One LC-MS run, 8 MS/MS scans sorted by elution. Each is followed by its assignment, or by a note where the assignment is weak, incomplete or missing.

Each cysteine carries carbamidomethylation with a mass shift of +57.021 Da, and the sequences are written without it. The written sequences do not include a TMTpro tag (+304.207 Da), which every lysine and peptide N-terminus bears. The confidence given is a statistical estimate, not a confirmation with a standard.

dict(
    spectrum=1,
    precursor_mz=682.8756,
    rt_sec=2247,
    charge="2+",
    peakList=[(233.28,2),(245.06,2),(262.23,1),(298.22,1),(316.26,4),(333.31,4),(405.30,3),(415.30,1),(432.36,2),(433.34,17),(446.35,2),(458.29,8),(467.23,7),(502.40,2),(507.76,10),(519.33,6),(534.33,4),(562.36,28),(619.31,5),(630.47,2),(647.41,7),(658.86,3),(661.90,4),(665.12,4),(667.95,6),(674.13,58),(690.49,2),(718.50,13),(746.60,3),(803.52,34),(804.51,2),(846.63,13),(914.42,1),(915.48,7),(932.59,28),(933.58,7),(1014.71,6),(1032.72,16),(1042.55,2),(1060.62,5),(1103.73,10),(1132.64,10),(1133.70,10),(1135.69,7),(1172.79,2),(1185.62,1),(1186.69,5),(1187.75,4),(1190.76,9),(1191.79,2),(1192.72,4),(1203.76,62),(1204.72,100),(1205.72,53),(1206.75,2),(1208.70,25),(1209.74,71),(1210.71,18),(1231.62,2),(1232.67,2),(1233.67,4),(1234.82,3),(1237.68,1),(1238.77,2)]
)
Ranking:
1. QEGVQSVASR: very strong, 99%
Calculated mass: 1363.7380 Da
Error: -1.0 ppm
Bond coverage: 9 of 9
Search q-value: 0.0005
Protein: Winged helix DNA-binding domain-containing protein (DEJ46_18965, A0A5P2ARP2)
What each peak is:
mz,ion
262.23,y2
316.26,y3-NH3
333.31,y3
405.30,a1
415.30,y4-NH3
432.36,y4
433.34,b1
519.33,y5
534.33,a2
562.36,b2
619.31,b3
630.47,y6-NH3
647.41,y6
674.13,precursor-H2O++
718.50,b4
746.60,y7
803.52,y8
804.51,y8 isotope
846.63,b5
932.59,y9
933.58,b6
1014.71,b7-H2O
1032.72,b7
1103.73,b8
1172.79,b9-H2O
1190.76,b9
1191.79,b9 isotope

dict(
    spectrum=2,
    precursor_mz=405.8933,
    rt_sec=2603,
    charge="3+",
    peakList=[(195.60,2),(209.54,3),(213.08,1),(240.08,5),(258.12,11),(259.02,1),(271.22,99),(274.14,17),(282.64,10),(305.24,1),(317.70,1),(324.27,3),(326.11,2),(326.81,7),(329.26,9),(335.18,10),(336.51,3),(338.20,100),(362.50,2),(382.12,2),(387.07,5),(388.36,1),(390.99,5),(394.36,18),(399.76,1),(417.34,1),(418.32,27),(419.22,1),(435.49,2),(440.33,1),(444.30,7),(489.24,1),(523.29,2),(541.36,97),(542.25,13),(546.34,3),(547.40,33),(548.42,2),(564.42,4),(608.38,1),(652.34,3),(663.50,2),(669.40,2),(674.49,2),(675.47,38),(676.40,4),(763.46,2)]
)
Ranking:
1. LEQPDGPR: very strong, 99%
Calculated mass: 1214.6580 Da
Error: +0.1 ppm
Bond coverage: 5 of 7
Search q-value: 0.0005
Protein: Proteasome subunit beta (prcB, A0A5P2B6T4)
What each peak is:
mz,ion
271.22,y5++
274.14,b2++
329.26,y3
335.18,y6++
418.32,b1
419.22,b1 isotope
444.30,y4
541.36,y5
542.25,y5 isotope
547.40,b2
548.42,b2 isotope
652.34,y6-NH3
669.40,y6
675.47,b3
676.40,b3 isotope

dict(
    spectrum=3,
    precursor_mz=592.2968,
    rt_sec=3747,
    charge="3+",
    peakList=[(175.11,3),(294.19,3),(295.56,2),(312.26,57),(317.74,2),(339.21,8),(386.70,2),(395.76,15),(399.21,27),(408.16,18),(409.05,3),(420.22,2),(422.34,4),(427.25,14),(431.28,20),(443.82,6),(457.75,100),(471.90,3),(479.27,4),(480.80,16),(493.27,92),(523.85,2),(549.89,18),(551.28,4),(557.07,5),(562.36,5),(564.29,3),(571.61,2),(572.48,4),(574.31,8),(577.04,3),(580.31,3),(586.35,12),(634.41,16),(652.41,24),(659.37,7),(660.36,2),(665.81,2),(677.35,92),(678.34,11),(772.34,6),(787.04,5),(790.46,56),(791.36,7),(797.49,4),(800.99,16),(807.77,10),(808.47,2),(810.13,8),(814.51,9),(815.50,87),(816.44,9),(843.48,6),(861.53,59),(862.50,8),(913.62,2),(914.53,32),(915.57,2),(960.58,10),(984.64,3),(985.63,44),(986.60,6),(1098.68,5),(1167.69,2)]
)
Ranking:
1. DMTYVALSYDHR: very strong, 99%
Calculated mass: 1773.8681 Da
Error: +0.3 ppm
Bond coverage: 10 of 11
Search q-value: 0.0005
Protein: Dihydrolipoamide acetyltransferase component of pyruvate dehydrogenase complex (sucB, A0A5P2AWT5)
What each peak is:
mz,ion
175.11,y1
294.19,y2-H2O
312.26,y2
339.21,y5++
395.76,y6++
420.22,b1
422.34,y7-H2O++
427.25,y3
431.28,y7++
471.90,y8-H2O++
480.80,y8++
493.27,b6++
549.89,b7++
551.28,b2
562.36,y9++
586.35,precursor-H2O+++
634.41,b3-H2O
652.41,b3
659.37,y5-H2O
677.35,y5
790.46,y6
791.36,y6 isotope
797.49,b4-H2O
800.99,b11++
815.50,b4
816.44,b4 isotope
843.48,y7-H2O
861.53,y7
862.50,y7 isotope
914.53,b5
915.57,b5 isotope
960.58,y8
985.63,b6
986.60,b6 isotope
1098.68,b7
1167.69,b8-H2O

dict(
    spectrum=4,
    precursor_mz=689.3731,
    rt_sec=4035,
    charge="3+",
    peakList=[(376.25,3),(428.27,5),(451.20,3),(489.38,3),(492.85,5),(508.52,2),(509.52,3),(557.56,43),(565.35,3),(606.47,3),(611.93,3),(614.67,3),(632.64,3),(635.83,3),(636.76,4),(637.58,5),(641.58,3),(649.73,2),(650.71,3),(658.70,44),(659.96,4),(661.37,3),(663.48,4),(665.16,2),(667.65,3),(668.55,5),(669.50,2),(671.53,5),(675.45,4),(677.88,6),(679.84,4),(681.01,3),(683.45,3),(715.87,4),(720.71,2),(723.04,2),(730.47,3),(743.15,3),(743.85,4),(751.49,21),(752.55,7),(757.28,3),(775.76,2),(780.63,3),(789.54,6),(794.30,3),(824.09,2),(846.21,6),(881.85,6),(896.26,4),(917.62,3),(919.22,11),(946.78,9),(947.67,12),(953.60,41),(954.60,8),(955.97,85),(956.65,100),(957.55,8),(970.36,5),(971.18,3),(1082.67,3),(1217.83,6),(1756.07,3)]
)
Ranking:
1. ALFDSDEEFKTR: very strong, 99%
Calculated mass: 2065.0977 Da
Error: -0.1 ppm
Bond coverage: 10 of 11
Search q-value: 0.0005
Protein: Arginine--tRNA ligase (argS, A0A5P2DP80)
What each peak is:
mz,ion
376.25,b1
428.27,y4++
489.38,b2
492.85,y5++
557.56,y6++
658.70,y8++
679.84,b9++
715.87,y9++
751.49,b4
752.55,b4 isotope
789.54,y10++
846.21,y11++
896.26,b10++
946.78,b11++
953.60,b6
954.60,b6 isotope
1082.67,b7

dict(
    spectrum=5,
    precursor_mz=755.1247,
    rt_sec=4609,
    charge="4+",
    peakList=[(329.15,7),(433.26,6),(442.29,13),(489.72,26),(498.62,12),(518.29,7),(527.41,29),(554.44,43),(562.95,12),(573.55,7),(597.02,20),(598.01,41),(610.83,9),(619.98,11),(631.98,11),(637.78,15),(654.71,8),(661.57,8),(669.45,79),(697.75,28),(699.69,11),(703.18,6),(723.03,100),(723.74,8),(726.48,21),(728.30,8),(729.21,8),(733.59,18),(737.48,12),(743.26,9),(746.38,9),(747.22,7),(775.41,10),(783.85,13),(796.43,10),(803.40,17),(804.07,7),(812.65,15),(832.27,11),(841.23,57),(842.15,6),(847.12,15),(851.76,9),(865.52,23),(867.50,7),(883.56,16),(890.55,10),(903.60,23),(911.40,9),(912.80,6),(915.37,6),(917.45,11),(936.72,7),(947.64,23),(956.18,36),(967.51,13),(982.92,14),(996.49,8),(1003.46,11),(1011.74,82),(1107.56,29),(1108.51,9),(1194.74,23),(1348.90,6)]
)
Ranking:
1. FSADGTIGANVGATGSLSPVDYNATDGR: very strong, 99%
Calculated mass: 3016.4699 Da
Error: -0.1 ppm
Bond coverage: 11 of 27
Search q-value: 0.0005
Protein: Amine oxidase (DEJ46_08910, A0A5P2AQR5)
What each peak is:
mz,ion
329.15,y3-H2O
554.44,y10++
598.01,y11++
669.45,b11++
726.48,y14++
783.85,b14++
796.43,y7
812.65,y16++ or b15++
841.23,y17++
847.12,b16-H2O++
865.52,b6-H2O
883.56,b6
890.55,y18++
903.60,b17-H2O++
911.40,y8
912.80,b17++
947.64,y19++
956.18,b18++
982.92,y20++
996.49,b7
1011.74,y21++
1107.56,y10
1108.51,y10 isotope
1194.74,y11

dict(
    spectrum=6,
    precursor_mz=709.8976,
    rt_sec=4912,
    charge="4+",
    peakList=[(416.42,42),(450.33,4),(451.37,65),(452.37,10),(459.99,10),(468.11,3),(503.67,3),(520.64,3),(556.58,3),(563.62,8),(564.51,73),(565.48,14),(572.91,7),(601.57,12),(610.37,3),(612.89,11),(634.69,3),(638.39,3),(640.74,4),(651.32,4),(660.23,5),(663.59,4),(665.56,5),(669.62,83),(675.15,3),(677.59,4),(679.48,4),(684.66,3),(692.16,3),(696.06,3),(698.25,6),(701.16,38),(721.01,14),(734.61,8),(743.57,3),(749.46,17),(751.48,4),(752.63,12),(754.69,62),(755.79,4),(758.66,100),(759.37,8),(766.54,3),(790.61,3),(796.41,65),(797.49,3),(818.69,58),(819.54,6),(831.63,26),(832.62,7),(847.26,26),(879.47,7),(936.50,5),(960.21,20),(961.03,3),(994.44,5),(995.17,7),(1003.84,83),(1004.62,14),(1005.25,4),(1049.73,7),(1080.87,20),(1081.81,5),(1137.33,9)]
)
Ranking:
1. DDRDAYALLAVQGPESPGILK: weak, 50%
2. DDRDAYALIAVQGPESPGILK: weak, 50%
What each peak is (top candidate):
mz,ion
416.42,y5++
451.37,y1
452.37,y1 isotope
459.99,y6++
564.51,y2
565.48,y2 isotope
601.57,y9++
612.89,b8++
665.56,y10++
669.62,b9++
677.59,y3
734.61,y4
754.69,b11++
818.69,b12++
831.63,y5
832.62,y5 isotope
847.26,b13++
960.21,b15++
1003.84,b16++
1080.87,b18++
1137.33,b19++

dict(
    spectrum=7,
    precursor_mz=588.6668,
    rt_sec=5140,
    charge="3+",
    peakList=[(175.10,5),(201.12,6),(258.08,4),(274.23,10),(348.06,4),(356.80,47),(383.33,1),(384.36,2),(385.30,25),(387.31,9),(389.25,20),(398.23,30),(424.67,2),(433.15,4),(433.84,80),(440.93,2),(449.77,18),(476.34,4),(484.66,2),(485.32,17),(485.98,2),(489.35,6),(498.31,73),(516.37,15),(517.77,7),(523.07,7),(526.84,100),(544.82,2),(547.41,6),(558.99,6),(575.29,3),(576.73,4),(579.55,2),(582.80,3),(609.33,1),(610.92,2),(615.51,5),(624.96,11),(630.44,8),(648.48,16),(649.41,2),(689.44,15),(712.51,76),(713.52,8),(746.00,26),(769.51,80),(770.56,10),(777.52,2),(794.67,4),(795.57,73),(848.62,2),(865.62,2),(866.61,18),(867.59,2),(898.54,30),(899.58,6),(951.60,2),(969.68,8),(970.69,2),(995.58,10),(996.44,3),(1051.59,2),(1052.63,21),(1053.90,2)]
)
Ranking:
1. LETFAEGPVELVR: very strong, 99%
Calculated mass: 1762.9790 Da
Error: -0.2 ppm
Bond coverage: 11 of 12
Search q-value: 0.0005
Protein: Pyruvate kinase (pyk, A0A5P2CLX7)
What each peak is:
mz,ion
175.10,y1
274.23,y2
356.80,y6++
385.30,y7++
387.31,y3
433.84,b5++
440.93,y8-H2O++
449.77,y8++
476.34,y9-H2O++
485.32,y9++
489.35,b6-H2O++
498.31,b6++
516.37,y4
526.84,b7++
547.41,b2
558.99,y10++
575.29,b8++
582.80,precursor-H2O+++
615.51,y5
624.96,b9++
630.44,b3-H2O
648.48,b3
649.41,b3 isotope
689.44,b10++
712.51,y6
713.52,y6 isotope
746.00,b11++
769.51,y7
770.56,y7 isotope
795.57,b12++ or b4
866.61,b5
867.59,b5 isotope
898.54,y8
899.58,y8 isotope
969.68,y9
970.69,y9 isotope
995.58,b6
996.44,b6 isotope
1052.63,b7

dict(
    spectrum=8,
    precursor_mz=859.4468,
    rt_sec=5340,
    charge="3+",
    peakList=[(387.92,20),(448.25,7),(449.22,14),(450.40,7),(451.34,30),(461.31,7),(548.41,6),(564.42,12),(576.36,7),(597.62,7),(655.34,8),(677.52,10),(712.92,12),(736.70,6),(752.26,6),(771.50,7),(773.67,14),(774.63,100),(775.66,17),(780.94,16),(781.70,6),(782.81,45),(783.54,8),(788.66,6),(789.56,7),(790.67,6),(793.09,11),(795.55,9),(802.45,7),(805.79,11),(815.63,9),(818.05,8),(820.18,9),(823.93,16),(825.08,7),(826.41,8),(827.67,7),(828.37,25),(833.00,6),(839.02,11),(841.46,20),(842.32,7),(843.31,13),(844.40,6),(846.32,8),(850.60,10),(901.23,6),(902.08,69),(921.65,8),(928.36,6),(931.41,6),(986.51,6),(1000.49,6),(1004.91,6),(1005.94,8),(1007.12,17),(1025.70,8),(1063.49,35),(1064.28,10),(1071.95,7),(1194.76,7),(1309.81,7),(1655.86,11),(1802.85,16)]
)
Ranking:
1. AAEGTAM[Oxidation]ELDDCAFPLLK: very strong, 99%
Calculated mass: 2575.3159 Da
Error: +1.0 ppm
Bond coverage: 10 of 17
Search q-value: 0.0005
Protein: Malate dehydrogenase (mdh, A0A5P2APU4)
What each peak is:
mz,ion
387.92,y4++
451.34,y1
461.31,y5++
548.41,a3
564.42,y2
576.36,b3
655.34,b10++
677.52,y3
712.92,b11++
774.63,y4
775.66,y4 isotope
793.09,b12++
828.37,b13++
902.08,b14++
921.65,y5
1007.12,b16++
1063.49,b17++
1194.76,b9
1309.81,b10
1655.86,b13
1802.85,b14

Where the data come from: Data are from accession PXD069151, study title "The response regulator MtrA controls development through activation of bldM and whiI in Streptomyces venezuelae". Species sampled: Streptomyces venezuelae. The study asks how the response regulator MtrA controls development in Streptomyces venezuelae, whose deletion mutant is bald on R2YE but sporulates on MYM agar. Wild-type and mtrA deletion strains were grown on MYM or R2YE (without glucose) agar and compared by TMT-multiplexed proteomics. Recorded for this sample: strain: NRRL B-65442; material: mycelium from agar colonies; time: 5 days; mixed channels: wild type and mtrA deletion, each on MYM agar and R2YE agar; genome: NZ_CP018074.1. The proteins were cleaved with trypsin. Acquisition details: instrument Orbitrap Eclipse, fragmentation CID. Fragments were measured at unit resolution, so match them within 0.5 m/z.